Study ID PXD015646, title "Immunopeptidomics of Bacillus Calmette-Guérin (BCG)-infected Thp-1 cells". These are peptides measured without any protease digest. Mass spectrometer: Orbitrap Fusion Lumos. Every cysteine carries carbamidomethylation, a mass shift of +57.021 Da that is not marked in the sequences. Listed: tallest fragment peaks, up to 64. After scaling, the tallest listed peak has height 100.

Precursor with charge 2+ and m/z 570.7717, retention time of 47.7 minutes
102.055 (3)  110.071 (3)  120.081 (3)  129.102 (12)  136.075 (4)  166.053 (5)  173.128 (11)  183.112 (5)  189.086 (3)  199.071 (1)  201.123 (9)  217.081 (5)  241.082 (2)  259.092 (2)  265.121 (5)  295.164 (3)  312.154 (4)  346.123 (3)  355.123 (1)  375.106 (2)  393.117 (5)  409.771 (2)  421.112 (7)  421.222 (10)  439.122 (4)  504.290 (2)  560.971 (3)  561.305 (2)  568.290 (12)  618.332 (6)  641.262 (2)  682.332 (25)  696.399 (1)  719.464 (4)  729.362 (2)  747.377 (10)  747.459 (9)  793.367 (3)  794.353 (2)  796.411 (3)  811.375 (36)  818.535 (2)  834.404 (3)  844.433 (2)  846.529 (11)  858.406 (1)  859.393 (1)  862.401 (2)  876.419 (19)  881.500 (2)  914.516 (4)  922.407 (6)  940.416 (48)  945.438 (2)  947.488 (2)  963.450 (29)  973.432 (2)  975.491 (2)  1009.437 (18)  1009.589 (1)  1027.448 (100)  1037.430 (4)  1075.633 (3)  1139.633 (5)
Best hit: ISEENFRVM(+15.99) [99%]
Error: +0.6 ppm
Bond coverage: 8 of 8
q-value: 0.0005
Protein: Kinesin-like protein KIF11 (KIF11, P52732)
Order not shown by the fragments: none
Fragment annotation: {"102.06": "E immonium", "120.08": "F immonium", "166.05": "y(1)", "173.13": "a(2)", "183.11": "b(2)-H2O", "189.09": "SE-CO internal", "199.07": "SE-H2O internal", "201.12": "b(2)", "217.08": "SE internal", "241.08": "EE-H2O internal", "259.09": "EE internal", "265.12": "y(2)", "312.15": "b(3)-H2O", "346.12": "SEE internal", "421.22": "y(3)", "504.29": "y(4)-CH4SO", "568.29": "y(4)", "618.33": "y(5)-CH4SO", "682.33": "y(5)", "747.38": "y(6)-CH4SO", "793.37": "y(6)-H2O", "794.35": "y(6)-NH3", "811.38": "y(6)", "858.41": "b(7)-H2O", "859.39": "b(7)-NH3", "876.42": "b(7)", "922.41": "y(7)-H2O", "940.42": "y(7)", "947.49": "a(8)", "963.45": "y(8)-CH4SO", "975.49": "b(8)", "1009.44": "y(8)-H2O", "1027.45": "y(8)"}